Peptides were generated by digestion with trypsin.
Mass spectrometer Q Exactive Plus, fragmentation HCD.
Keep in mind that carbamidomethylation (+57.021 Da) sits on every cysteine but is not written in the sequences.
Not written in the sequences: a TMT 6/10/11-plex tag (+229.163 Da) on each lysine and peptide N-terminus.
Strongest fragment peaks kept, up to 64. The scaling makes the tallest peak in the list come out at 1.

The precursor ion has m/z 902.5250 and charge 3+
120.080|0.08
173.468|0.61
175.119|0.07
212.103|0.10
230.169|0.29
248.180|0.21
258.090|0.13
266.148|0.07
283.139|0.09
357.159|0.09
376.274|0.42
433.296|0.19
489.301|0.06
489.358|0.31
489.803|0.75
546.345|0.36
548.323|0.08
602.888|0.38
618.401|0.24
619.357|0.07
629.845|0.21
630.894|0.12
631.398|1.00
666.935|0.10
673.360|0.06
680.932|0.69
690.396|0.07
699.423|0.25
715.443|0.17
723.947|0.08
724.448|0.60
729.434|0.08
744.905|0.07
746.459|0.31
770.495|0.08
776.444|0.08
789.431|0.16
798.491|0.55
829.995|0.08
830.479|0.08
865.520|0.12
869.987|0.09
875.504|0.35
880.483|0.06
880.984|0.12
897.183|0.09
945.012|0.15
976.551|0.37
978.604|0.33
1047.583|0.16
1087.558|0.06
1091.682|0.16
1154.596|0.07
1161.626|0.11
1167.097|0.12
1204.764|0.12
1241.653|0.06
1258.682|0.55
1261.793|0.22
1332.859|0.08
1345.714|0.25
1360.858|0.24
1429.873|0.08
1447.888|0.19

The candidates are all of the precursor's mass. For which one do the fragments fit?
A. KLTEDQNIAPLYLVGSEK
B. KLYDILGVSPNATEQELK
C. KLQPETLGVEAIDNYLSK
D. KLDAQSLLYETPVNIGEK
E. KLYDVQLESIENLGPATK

B, sequence KLYDILGVSPNATEQELK.

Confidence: 0.99
What each peak is:
mz,ion
631.398,b7²⁺
489.803,b4²⁺
680.932,b8²⁺
724.448,b9²⁺
1258.682,y9
376.274,y1
602.888,b6²⁺
976.551,y6
546.345,b5²⁺
875.504,y5
978.604,b4
489.358,y2
746.459,y4
230.169,intact tag
1345.714,y10
1360.858,b8
618.401,y3
1261.793,b7
629.845,y9²⁺
1447.888,b9
715.443,b9-H2O²⁺
1047.583,y7
1091.682,b5
865.520,b12²⁺
1204.764,b6
1161.626,y8
212.103,internal PN
283.139,internal PNA
729.434,y4-NH3
829.995,b11²⁺
1332.859,a8
1429.873,b9-H2O
673.360,y10²⁺
1241.653,y9-NH3